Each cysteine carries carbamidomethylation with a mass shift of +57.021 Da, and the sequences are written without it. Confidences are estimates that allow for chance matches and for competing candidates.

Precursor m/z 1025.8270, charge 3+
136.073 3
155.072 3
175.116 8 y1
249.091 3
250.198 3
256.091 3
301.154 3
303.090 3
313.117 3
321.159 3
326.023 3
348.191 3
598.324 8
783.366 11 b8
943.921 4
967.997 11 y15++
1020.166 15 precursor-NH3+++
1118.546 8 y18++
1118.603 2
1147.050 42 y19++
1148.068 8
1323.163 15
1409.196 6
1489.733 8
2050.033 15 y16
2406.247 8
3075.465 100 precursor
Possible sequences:
1. STAGDTHLGGEDFDNRLVNHFVNEFKR | 0.60

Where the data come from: Conditions of this sample: organism: Schwanniomyces etchellsii; strain: CECT 11406; material: yeast cells. Protease for the digest: trypsin. MS instrument: TripleTOF 6600+.